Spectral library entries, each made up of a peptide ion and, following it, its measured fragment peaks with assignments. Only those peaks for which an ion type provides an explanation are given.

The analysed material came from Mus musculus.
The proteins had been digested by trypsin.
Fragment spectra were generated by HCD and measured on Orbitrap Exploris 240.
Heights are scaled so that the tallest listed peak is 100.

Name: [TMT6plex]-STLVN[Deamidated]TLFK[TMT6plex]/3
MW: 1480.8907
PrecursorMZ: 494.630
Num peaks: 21
120.08 29 F immonium
189.08 11 int. N[Deamidated]T-CO
217.08 4 int. N[Deamidated]T
230.17 17 intact tag
317.20 8 b1
376.27 61 y1
390.25 7 a2
400.23 4 b2-H2O
418.24 40 b2
503.33 19 a3
513.32 5 b3-H2O
523.34 100 y2
531.33 90 b3
602.40 9 a4
630.39 40 b4
636.42 31 y3
737.46 5 y4
745.42 26 b5
828.45 18 b6-H2O
846.46 13 b6
852.49 9 y5
Certainty: 0.99

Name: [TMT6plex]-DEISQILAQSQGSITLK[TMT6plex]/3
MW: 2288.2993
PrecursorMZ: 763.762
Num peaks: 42
157.13 3 int. LA-CO
173.13 4 int. IS-CO
185.13 4 int. LA
187.14 2 int. IT-CO
198.08 9 int. SQ-H2O
200.10 8 int. AQ
201.12 3 int. IS
215.14 3 int. IT
216.09 12 int. SQ
227.17 3 int. IL
230.17 30 intact tag
255.10 3 int. SQG-H2O
273.11 3 int. SQG
313.18 2 int. LAQ
345.19 4 b1
376.27 46 y1
446.24 2 a2
474.23 16 b2
489.35 27 y2
559.32 5 a3
587.31 24 b3
590.40 47 y3
656.33 8 b4-H2O
674.35 13 b4
703.48 14 y4
774.41 14 a5
784.39 9 b5-H2O
790.51 12 y5
802.40 100 b5
829.52 3 y6-H2O
847.53 34 y6
887.49 9 a6
915.48 55 b6
958.56 5 y7-NH3
975.59 6 y7
1028.56 27 b7
1044.61 3 y8-H2O
1062.62 13 y8
1099.60 14 b8
1173.65 5 y9-NH3
1190.68 4 y9
1227.67 3 b9
Certainty: 0.99